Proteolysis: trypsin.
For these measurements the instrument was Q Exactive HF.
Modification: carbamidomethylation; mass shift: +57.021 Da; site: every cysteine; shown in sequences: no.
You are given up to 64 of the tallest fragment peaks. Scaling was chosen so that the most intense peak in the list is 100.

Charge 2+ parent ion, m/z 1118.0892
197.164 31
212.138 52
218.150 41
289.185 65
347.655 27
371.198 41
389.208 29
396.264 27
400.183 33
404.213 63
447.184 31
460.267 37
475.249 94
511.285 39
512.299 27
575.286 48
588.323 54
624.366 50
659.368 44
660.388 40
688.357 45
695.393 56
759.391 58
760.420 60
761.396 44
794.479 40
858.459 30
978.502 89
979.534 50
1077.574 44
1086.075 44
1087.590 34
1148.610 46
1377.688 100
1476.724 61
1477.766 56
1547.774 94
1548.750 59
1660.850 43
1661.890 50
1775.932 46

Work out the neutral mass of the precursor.
Applying (m/z − 1.00728) × 2 yields 2234.164 Da.

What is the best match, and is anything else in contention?
KM[Oxidation]LADLAVNDAVAFTALADAAK (confidence 99%)

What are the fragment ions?
- y2+, 218.150
- y3+, 289.185
- y4+, 404.213
- y5+, 475.249
- y6+, 588.323
- y7+, 659.368
- y8+, 760.420
- y10+, 978.502
- y11+, 1077.574
- y12+, 1148.610
- y14+, 1377.688
- y16+, 1547.774
- y17+, 1660.850
- y18+, 1775.932
- b4+, 460.267
- b5+, 575.286
- b6+, 688.357
- b7+, 759.391
- b8+, 858.459
- b2-CH4SO+, 212.138
- b5-CH4SO+, 511.285
- b6-CH4SO+, 624.366
- p-CH4SO++, 1086.075
- internal AVND, 400.183

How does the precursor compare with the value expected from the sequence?
From the calculated m/z, 1118.0881, an error of +1.0 ppm follows.